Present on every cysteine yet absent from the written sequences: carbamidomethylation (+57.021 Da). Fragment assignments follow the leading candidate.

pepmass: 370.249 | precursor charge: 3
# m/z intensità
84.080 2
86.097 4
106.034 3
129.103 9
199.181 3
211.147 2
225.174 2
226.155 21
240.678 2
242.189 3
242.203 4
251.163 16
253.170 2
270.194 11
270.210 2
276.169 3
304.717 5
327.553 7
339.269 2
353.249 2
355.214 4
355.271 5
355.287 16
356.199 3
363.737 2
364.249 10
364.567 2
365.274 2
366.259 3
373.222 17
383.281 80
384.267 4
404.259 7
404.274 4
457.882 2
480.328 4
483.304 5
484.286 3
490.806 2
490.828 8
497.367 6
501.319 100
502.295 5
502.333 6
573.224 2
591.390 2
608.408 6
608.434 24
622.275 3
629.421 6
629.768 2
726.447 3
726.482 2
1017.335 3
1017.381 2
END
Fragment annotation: 404.259: y3 | 501.319: y4 | 251.163: y4 2+ | 629.421: y5 | 726.482: y6 | 363.737: y6 2+ | 270.194: b2 | 383.281: b3 | 480.328: b4 | 608.434: b5 | 304.717: b5 2+ | 353.249: b6 2+ | 129.103: y1-H2O | 483.304: y4-H2O | 484.286: y4-NH3 | 253.170: b2-NH3 | 365.274: b3-H2O | 366.259: b3-NH3 | 591.390: b5-NH3 | 242.203: a2 | 355.287: a3 | 364.249: precursor-H2O 3+ | 364.567: precursor-NH3 3+ | 211.147: LP internal | 226.155: PK internal | 355.214: PTR internal | 84.080: Imm-K-NH3 | 86.097: Imm-L/I
Candidate: RILPKPTRK (prob. 0.99)
Modifications: none
Chemical formula: C50H93N17O11
Calculated mass: 1107.7240 Da
Source protein: Small ribosomal subunit protein eS7 (RPS7, P62081)
Organism: Homo sapiens
Observed mass: 1107.725 Da

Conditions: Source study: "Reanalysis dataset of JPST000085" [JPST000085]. Species sampled: Homo sapiens. The sample: strain: 585A1 induced pluripotent stem cell line; material: cells. Cleavage enzyme: trypsin. Run on TripleTOF 5600.